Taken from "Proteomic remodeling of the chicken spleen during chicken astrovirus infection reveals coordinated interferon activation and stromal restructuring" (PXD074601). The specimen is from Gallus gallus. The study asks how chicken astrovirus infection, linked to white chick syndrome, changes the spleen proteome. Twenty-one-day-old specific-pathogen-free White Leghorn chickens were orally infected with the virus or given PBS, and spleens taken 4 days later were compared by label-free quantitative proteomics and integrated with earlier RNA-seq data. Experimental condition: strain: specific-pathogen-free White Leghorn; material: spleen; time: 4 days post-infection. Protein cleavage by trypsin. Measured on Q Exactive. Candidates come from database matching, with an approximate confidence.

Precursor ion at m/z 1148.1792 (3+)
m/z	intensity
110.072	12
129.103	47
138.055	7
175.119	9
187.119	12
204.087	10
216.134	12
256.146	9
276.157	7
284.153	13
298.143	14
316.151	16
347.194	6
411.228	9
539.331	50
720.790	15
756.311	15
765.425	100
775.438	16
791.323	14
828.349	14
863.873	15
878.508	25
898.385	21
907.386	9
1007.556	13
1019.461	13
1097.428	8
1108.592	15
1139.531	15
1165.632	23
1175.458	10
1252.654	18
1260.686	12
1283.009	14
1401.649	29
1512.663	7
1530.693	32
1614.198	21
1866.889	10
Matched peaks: {"y1": 175.119, "y5": 539.331, "y7": 765.425, "y8": 878.508, "y9": 1007.556, "y10": 1108.592, "y11": 1165.632, "y12": 1252.654, "y13": 1401.649, "y14": 1530.693, "y29 2+": 1614.198, "b2": 216.134, "b14 2+": 828.349, "b15 2+": 863.873, "b16 2+": 907.386, "b23 2+": 1283.009, "b16-H2O 2+": 898.385, "int(SVE)": 316.151, "Imm-H": 110.072}
Assignment: SKPWGENIC[Methylthio]NHVEDASVEC[Methylthio]SGTEIPEPGPLR
Probability correct: 90%
Calculated monoisotopic mass: 3441.5098 Da; Matched intensity: 62%